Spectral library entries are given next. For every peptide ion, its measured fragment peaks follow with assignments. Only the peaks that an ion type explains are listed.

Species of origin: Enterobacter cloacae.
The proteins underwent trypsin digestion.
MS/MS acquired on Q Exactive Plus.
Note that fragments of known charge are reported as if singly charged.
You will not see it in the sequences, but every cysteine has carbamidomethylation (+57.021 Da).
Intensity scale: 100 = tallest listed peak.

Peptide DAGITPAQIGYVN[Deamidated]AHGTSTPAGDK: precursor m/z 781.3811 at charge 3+
  169.10(8) = PA internal
  171.11(12) = GI internal
  187.07(29) = b2
  197.13(9) = IT-H2O internal
  200.10(8) = AQ internal
  215.14(9) = IT internal
  242.15(19) = QI internal
  244.09(81) = b3
  272.16(18) = GIT internal
  297.16(63) = PAQ internal
  319.16(9) = y3
  329.18(38) = a4
  357.18(21) = b4
  398.21(17) = TPAQ internal
  410.24(10) = PAQI internal
  440.22(10) = b5-H2O
  458.23(35) = b5
  487.26(36) = y5
  630.32(11) = PAQIGY internal
  833.41(33) = y9
  942.96(42) = y19^2+
  970.46(28) = y10
  1041.50(33) = y11
  1156.53(100) = y12
  1255.59(12) = y13
  1475.68(91) = y15
  1588.77(49) = y16
  1699.81(25) = y17-NH3
  1787.88(16) = y18
  1866.92(18) = y19-H2O
  1884.93(21) = y19
  1985.98(40) = y20
Confidence: 99%